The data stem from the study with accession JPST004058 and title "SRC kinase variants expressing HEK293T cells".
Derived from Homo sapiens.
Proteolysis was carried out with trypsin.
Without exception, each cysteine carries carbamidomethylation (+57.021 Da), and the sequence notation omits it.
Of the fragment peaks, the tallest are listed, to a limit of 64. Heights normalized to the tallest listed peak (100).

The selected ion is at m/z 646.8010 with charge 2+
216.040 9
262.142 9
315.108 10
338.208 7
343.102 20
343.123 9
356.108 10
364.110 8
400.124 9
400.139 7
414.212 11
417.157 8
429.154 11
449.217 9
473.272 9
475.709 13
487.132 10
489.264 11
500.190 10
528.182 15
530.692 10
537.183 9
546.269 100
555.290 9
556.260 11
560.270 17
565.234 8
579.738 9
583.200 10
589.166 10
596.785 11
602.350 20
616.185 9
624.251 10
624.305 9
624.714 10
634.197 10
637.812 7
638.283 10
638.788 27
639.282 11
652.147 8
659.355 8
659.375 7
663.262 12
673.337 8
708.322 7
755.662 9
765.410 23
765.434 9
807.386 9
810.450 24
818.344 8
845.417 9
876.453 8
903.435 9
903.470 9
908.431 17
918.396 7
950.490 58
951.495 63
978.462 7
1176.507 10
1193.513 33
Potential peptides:
1. VY[+79.9663]GQYLNLDK | 99%
Modifications: phosphorylation on Y2
Molecular formula: C56H86N13O20P
Matched intensity: 36%
Bonds covered: 7 of 9
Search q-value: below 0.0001
Species: Homo sapiens
Marked peaks:
216.040 9 imm. Y(ph)
262.142 9 y2
315.108 10 a2
338.208 7 unknown
343.102 20 b2
343.123 9 unknown
356.108 10 unknown
364.110 8 unknown
400.124 9 b3
400.139 7 unknown
414.212 11 unknown
417.157 8 unknown
429.154 11 unknown
449.217 9 unknown
473.272 9 unknown
475.709 13 unknown
487.132 10 unknown
489.264 11 y4
500.190 10 a4
528.182 15 b4
530.692 10 unknown
537.183 9 unknown
546.269 100 unknown
555.290 9 unknown
556.260 11 unknown
560.270 17 unknown
565.234 8 unknown
579.738 9 unknown
583.200 10 unknown
589.166 10 unknown
596.785 11 unknown
602.350 20 y5
616.185 9 unknown
624.251 10 unknown
624.305 9 unknown
624.714 10 unknown
634.197 10 unknown
637.812 7 unknown
638.283 10 prec-NH3²⁺
638.788 27 unknown
639.282 11 unknown
652.147 8 unknown
659.355 8 unknown
659.375 7 unknown
663.262 12 unknown
673.337 8 unknown
708.322 7 unknown
755.662 9 unknown
765.410 23 y6
765.434 9 unknown
807.386 9 unknown
810.450 24 unknown
818.344 8 unknown
845.417 9 unknown
876.453 8 y7-NH3
903.435 9 unknown
903.470 9 unknown
908.431 17 unknown
918.396 7 unknown
950.490 58 y8
951.495 63 y8 M+1
978.462 7 unknown
1176.507 10 y9-NH3
1193.513 33 y9